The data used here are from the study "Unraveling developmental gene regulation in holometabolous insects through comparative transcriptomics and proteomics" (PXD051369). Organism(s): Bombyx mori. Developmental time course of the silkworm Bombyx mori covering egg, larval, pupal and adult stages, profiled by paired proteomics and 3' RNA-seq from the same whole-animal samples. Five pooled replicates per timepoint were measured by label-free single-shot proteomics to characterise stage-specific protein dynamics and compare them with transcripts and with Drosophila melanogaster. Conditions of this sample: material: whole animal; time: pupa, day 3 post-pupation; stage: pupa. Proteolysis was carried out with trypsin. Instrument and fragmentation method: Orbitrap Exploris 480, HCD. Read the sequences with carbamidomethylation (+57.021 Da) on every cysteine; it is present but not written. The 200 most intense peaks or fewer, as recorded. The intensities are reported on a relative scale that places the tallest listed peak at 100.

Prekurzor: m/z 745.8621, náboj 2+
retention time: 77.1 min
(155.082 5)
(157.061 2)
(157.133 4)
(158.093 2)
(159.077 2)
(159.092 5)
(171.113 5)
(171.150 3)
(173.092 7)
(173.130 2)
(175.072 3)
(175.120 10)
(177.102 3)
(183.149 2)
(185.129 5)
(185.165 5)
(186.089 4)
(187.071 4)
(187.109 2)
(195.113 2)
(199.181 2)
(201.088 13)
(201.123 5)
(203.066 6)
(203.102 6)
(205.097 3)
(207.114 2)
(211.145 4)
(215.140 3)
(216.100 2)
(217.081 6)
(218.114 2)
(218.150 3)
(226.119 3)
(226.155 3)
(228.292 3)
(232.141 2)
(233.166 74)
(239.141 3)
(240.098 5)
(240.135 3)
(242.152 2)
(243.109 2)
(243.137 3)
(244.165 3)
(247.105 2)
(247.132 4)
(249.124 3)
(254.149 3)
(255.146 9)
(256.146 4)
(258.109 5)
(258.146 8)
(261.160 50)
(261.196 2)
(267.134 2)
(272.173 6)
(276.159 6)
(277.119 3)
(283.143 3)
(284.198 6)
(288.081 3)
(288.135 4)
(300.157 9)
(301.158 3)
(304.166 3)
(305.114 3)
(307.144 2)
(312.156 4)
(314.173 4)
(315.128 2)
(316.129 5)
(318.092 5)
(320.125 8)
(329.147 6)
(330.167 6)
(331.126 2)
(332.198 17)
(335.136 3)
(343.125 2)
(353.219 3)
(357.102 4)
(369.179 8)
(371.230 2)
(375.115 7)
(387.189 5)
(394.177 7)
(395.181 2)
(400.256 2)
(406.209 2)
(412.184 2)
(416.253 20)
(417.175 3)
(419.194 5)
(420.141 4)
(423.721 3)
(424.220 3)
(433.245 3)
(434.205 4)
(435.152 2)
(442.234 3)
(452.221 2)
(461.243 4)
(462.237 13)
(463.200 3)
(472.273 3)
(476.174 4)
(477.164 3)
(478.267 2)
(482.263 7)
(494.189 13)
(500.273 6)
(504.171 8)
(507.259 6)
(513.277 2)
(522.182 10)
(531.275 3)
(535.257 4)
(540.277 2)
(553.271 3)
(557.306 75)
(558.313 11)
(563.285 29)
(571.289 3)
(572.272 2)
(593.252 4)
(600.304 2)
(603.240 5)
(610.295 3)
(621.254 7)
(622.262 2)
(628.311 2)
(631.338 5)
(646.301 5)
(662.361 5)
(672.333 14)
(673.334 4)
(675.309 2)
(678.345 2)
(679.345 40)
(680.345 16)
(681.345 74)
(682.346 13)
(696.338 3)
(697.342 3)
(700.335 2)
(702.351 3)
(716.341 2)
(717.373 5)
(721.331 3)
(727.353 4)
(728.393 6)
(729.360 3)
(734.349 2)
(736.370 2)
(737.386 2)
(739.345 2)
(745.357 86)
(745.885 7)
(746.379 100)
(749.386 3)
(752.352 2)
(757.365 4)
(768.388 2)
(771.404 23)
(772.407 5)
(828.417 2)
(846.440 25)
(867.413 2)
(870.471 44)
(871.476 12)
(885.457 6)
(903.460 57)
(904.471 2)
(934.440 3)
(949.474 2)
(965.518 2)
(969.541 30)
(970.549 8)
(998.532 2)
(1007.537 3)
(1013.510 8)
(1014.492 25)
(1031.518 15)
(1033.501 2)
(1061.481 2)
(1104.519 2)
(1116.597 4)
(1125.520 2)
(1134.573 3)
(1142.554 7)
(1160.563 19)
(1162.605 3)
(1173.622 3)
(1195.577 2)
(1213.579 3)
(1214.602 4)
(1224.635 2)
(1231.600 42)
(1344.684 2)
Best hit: SDDGFVVVDPTSPR (confidence 99%)
Modified residues: none; Calculated mass: 1489.7049 Da; Explained intensity: 23%; Backbone bonds with an ion: 11 of 13; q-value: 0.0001; Protein's organism: Bombyx mori; Precursor neutral mass: 1489.710 Da; Order taken from the database: P10-S12
Ions assigned:
158.093: y1-NH3
175.072: a2
175.120: y1
203.066: b2
255.146: y2-NH3
272.173: y2
304.166: int(GFV)
312.156: int(VDP)
314.173: int(VVD)
318.092: b3
320.125: int(DGF)
357.102: b4-H2O
375.115: b4
419.194: int(DGFV)
435.152: int(DDGF)
494.189: a5
504.171: b5-H2O
522.182: b5
540.277: y5-NH3
557.306: y5
558.313: y5 13C
603.240: b6-H2O
621.254: b6
622.262: b6 13C
672.333: y6
673.334: y6 13C
702.351: y13++
771.404: y7
772.407: y7 13C
870.471: y8
871.476: y8 13C
969.541: y9
970.549: y9 13C
1116.597: y10
1173.622: y11
Another precursor seems to contribute: FLAEQGPSVTWEK (2+, m/z 746.38): b2 261.160, b3 332.198, b4 461.243, y3 462.237, y4 563.285, y6 749.386, y7 846.440, y8 903.460, y9 1031.518, y10 1160.563, y11 1231.600, y12 1344.684